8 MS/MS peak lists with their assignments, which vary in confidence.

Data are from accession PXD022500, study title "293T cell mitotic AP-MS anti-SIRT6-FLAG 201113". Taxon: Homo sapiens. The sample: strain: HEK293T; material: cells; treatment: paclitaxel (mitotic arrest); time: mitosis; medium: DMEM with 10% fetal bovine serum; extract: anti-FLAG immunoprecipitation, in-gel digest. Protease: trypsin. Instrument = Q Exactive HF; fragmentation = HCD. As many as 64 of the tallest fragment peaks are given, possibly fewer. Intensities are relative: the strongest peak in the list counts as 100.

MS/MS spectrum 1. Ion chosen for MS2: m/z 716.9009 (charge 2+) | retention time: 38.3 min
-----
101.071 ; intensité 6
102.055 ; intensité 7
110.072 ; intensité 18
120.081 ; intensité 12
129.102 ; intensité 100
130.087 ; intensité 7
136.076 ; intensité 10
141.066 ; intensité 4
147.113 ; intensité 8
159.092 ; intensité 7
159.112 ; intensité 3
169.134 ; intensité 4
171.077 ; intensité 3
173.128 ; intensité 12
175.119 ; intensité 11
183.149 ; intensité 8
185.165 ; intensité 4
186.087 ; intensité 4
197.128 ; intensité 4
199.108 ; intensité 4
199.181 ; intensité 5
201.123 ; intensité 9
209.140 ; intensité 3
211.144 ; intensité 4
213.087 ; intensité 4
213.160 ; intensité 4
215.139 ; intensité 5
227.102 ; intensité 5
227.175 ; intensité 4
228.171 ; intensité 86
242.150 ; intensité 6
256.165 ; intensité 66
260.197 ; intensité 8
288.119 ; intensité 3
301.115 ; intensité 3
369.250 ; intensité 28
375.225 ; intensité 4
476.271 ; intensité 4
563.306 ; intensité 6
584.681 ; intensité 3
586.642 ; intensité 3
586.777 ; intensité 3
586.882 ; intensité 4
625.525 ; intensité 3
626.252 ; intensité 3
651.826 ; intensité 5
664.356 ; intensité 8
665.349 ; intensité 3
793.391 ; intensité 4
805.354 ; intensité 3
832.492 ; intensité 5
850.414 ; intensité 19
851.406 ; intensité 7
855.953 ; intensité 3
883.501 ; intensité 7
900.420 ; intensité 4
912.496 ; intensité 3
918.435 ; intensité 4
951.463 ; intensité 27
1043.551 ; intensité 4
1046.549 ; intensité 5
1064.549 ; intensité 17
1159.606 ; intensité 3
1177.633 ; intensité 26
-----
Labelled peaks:
a1	129.10
a2	228.17
b2	256.17
b3	369.25
y9	951.46
y11	1177.63
y8	850.41
y10	1064.55
y2	260.20
y1	147.11
y6	664.36
imm E	102.06
y1-NH3	130.09
y5	563.31
internal-LT	215.14
internal-LL-CO	199.18
y3	375.23
internal-LT-H2O	197.13
internal-VL-CO	185.17
y4	476.27
internal-VL	213.16
internal-LL	227.18
y7	793.39
internal-TGE	288.12
Ranking:
1. [Carbamidomethyl]-VVLLTGETSTDLK (65%)
2. something else (35%)

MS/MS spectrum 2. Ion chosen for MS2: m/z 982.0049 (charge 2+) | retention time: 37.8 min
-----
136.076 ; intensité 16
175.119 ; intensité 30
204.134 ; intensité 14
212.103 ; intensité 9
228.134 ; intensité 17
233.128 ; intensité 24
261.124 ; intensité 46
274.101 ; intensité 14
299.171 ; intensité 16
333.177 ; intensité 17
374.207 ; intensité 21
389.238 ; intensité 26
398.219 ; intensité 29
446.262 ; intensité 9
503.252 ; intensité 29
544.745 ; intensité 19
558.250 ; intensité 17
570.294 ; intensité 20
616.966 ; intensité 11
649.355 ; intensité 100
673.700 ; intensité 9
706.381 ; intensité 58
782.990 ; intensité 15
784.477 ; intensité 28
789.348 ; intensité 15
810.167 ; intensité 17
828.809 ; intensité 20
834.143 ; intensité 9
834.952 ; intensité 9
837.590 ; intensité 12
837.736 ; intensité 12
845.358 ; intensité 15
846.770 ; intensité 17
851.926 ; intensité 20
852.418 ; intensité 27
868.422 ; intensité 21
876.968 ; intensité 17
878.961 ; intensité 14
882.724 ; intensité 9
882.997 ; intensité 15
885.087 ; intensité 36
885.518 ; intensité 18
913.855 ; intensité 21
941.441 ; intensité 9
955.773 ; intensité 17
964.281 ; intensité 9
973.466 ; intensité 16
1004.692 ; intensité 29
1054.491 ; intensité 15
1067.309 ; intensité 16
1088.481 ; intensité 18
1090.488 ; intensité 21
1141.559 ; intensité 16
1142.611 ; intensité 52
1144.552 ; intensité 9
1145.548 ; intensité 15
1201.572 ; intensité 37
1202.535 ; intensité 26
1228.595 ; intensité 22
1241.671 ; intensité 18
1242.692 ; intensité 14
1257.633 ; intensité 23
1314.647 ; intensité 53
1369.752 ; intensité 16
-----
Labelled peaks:
y5	649.36
b10	1314.65
b9	1201.57
b3	398.22
internal-PYLE	503.25
y3	389.24
internal-IPY	374.21
y13^2	851.93
b8^2	544.75
b8	1088.48
b4	558.25
imm Y	136.08
b7	973.47
b6	845.36
Ranking:
1. FLHC[Carbamidomethyl]TE[Carbamidomethyl]KDLIPYLEK (55%)
2. FLHC[Carbamidomethyl]TEK[Carbamidomethyl]DLIPYLEK (10%)
3. something else (35%)
The doubt is over which residue is modified.

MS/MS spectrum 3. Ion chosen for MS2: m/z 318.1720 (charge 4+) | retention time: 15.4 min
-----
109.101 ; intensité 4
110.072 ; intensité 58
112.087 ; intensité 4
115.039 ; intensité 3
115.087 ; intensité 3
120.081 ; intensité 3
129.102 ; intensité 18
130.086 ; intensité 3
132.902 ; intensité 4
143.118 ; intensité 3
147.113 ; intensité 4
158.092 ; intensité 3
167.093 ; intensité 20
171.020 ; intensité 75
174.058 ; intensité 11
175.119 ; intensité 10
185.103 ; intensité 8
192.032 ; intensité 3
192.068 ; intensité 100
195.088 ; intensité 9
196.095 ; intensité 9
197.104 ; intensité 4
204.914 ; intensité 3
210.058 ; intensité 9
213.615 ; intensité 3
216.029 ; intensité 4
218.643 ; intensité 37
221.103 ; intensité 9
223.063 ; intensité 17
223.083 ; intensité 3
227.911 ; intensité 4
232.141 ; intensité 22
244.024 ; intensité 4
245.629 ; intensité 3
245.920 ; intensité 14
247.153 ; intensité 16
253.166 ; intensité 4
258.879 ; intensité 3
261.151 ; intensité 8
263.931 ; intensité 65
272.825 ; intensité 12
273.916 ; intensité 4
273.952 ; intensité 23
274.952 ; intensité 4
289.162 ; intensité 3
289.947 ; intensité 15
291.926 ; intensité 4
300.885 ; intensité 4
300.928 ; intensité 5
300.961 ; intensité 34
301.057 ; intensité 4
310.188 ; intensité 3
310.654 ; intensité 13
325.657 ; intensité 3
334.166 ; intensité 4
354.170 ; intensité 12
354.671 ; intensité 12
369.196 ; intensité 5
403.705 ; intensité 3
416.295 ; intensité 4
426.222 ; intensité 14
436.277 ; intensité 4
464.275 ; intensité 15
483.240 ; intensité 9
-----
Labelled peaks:
imm H	110.07
y2	232.14
b4	464.28
y4	426.22
y5^2	310.65
y6^2	354.17
y1	175.12
y3^2	185.10
y3	369.20
y9^3	334.17
b2-NH3	253.17
a4	436.28
imm R-NH3	112.09
b3-NH3	310.19
y7^2	403.71
y4^2	213.62
y1-NH3	158.09
Ranking:
1. LRGHVSH[Carbamidomethyl]GHGR (60%)
2. LRGHVSHGH[Carbamidomethyl]GR (10%)
3. something else (30%)
The doubt is over which residue is modified.

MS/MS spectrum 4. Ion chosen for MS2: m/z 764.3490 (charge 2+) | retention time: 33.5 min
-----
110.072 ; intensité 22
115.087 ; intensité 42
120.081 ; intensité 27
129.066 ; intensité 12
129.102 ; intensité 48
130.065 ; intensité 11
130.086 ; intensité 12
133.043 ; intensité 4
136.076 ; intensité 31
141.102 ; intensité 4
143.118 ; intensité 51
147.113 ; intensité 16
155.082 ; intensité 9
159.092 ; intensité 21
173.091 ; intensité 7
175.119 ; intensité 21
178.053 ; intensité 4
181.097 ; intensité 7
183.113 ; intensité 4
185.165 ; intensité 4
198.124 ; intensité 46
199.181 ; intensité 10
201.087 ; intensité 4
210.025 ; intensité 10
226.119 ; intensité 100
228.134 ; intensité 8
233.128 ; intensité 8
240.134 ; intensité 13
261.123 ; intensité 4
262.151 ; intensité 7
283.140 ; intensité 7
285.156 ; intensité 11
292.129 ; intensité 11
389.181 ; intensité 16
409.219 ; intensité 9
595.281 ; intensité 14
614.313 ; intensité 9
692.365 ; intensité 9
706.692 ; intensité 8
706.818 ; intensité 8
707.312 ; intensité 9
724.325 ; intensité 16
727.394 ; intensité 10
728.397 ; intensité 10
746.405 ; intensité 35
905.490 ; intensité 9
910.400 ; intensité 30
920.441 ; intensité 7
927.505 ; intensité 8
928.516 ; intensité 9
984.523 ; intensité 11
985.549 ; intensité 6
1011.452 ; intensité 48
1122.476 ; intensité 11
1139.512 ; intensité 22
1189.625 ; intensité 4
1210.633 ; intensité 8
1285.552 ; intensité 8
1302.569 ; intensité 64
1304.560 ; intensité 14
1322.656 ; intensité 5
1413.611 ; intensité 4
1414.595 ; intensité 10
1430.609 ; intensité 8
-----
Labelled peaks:
b2	226.12
y9	1302.57
y7	1011.45
a2	198.12
imm Y	136.08
y6	910.40
imm F	120.08
y8	1139.51
y1	175.12
imm W	159.09
b3	389.18
y5	724.33
y4	595.28
y8-NH3	1122.48
internal-QY	292.13
y3	409.22
y10-H2O^2	706.82
y9-NH3	1285.55
y2	262.15
y10-NH3	1413.61
Ranking:
1. PQYQTWEE[Carbamidomethyl]FSR (75%)
2. something else (25%)

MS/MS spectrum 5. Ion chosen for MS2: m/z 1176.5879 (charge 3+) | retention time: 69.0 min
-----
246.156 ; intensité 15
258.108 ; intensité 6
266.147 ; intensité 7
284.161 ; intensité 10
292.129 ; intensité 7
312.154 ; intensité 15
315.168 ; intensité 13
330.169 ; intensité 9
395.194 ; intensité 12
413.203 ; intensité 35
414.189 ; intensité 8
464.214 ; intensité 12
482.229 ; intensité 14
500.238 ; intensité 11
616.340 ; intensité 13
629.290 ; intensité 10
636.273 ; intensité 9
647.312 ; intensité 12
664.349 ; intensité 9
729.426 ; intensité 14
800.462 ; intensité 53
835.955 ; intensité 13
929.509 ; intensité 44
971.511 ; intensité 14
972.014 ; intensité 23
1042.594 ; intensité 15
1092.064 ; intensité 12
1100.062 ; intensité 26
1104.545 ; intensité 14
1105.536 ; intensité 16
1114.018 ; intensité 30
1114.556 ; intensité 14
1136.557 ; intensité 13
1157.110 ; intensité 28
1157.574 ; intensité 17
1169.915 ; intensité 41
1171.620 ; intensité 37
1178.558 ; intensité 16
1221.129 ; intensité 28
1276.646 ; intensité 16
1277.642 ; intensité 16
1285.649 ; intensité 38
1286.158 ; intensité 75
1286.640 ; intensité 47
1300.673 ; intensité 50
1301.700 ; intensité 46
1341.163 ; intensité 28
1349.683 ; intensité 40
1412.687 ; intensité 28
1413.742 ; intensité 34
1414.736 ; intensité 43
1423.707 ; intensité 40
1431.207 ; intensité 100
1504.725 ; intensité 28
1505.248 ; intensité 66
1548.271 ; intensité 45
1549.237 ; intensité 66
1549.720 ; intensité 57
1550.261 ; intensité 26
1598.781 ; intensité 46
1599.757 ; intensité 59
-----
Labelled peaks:
y23^2	1431.21
y21^2 isotope	1286.16
y7	800.46
y11	1300.67
y26^2	1598.78
y25^2	1548.27
y8	929.51
y12 isotope	1414.74
precursor-H2O^3	1169.92
y22^2	1349.68
y21^2	1285.65
y10	1171.62
b4-H2O	413.20
y12	1413.74
y20^2	1221.13
y22-NH3^2	1341.16
y24^2	1504.73
y18^2	1100.06
y16^2 isotope	972.01
y21-H2O^2	1276.65
b3-H2O	312.15
y2	246.16
y9	1042.59
y16^2	971.51
y6	729.43
y14^2	835.96
y5	616.34
b6-H2O	647.31
b5-H2O	500.24
b3	330.17
internal-YQ	292.13
internal-QE	258.11
Ranking:
1. ESLTSFYQEEIQERDEKIEELEALLQEAR with an M+2 precursor (99%)

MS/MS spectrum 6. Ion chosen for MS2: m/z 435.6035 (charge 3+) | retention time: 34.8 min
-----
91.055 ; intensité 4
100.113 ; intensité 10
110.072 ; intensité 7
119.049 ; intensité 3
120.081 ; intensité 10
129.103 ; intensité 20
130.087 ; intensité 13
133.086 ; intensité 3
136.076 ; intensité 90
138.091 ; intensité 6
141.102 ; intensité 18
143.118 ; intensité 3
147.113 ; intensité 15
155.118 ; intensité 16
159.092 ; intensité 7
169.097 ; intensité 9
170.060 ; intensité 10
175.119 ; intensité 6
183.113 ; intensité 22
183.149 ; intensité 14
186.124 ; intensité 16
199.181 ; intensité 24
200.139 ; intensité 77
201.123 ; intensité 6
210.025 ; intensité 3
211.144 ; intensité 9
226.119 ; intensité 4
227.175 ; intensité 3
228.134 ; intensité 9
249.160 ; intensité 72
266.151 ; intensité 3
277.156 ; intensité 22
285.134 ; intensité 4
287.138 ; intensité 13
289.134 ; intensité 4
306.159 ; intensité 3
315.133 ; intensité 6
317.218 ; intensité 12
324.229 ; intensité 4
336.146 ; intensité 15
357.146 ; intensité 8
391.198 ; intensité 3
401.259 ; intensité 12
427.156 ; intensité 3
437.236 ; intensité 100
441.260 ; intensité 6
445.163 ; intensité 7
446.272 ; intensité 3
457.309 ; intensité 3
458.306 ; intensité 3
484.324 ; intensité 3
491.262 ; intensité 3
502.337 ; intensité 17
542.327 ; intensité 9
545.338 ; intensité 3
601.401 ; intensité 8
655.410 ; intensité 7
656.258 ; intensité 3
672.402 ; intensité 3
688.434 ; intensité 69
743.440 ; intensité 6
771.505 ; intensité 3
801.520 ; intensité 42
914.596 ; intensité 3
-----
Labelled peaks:
imm Y	136.08
a2	200.14
internal-LY-CO	249.16
y6	688.43
y7	801.52
internal-II-CO	199.18
internal-IS-H2O	183.11
internal-LY	277.16
y1-H2O	129.10
y4	502.34
y1	147.11
y1-NH3	130.09
y3	317.22
y7^2	401.26
b2	228.13
y5	601.40
internal-IS	201.12
b3	391.20
internal-II	227.18
y8	914.60
y4-H2O	484.32
Ranking:
1. NLYIISVK[Carbamidomethyl]GIK (75%)
2. something else (25%)

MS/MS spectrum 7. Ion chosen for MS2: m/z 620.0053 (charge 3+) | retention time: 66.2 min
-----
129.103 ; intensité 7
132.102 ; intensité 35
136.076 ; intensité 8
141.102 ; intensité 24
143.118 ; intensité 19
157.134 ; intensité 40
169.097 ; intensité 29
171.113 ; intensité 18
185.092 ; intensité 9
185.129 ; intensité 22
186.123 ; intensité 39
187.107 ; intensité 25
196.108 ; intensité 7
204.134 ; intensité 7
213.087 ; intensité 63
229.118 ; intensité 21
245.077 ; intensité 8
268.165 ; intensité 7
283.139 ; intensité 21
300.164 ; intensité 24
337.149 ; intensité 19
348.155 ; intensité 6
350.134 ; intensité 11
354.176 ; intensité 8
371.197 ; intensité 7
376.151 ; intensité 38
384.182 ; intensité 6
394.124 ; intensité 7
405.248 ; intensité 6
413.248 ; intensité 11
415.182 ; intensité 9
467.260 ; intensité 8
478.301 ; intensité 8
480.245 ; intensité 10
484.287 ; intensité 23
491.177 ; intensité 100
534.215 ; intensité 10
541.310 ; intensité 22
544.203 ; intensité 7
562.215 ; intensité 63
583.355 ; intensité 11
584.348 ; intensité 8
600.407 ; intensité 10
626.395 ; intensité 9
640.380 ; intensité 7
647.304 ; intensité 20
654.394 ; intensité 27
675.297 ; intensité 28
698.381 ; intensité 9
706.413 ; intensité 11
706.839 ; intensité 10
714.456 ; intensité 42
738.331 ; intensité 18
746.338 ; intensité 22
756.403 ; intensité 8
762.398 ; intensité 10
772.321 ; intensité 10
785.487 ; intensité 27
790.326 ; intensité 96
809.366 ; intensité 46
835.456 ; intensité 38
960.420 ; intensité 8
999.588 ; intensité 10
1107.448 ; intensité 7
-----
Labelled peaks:
y6	714.46
a2	157.13
y1	132.10
b6	675.30
y7	785.49
b2	185.13
b7	746.34
a6	647.30
y11-H2O^2	583.36
y5	600.41
y9	999.59
imm Y	136.08
Ranking:
1. LAPDYDALDVANK[Carbamidomethyl]IGII (70%)
2. something else (30%)

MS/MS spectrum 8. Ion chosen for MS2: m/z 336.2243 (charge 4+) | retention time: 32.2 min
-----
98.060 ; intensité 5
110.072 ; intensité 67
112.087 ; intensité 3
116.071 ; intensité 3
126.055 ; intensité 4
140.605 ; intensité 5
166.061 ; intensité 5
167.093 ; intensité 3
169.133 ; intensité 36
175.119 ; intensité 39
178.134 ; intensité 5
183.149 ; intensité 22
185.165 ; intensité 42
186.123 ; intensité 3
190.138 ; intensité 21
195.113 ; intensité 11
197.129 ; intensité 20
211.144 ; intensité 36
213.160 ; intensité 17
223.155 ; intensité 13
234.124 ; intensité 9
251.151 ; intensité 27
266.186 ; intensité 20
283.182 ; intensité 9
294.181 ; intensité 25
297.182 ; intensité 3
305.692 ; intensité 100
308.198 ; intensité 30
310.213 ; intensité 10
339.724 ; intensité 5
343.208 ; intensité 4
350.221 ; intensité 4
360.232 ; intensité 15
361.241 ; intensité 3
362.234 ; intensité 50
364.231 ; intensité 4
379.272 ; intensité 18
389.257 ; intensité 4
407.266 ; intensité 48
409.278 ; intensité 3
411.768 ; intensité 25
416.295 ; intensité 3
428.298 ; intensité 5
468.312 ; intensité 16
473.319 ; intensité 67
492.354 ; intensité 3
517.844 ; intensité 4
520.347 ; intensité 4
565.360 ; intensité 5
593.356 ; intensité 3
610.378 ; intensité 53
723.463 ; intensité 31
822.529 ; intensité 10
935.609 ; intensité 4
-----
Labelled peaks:
y4^2	305.69
y3	473.32
imm H	110.07
y4	610.38
y5^2	362.23
b4	407.27
internal-VL-CO	185.17
y1	175.12
b2	211.14
internal-PV-CO	169.13
y5	723.46
b3	308.20
internal-LH	251.15
y6^2	411.77
internal-PPV	294.18
a2	183.15
internal-PV	197.13
a4	379.27
internal-VL	213.16
y7^2	468.31
y2	360.23
internal-LH-CO	223.16
internal-PP	195.11
internal-PVL	310.21
y6	822.53
b5	520.35
b4-H2O	389.26
y7	935.61
y2-NH3	343.21
y8^2	517.84
internal-LHL	364.23
internal-VLH	350.22
y4-NH3	593.36
a5	492.35
imm R-NH3	112.09
y4-NH3^2	297.18
internal-PVLV	409.28
Ranking:
1. LPPVLVLHLK[Carbamidomethyl]R (75%)
2. something else (25%)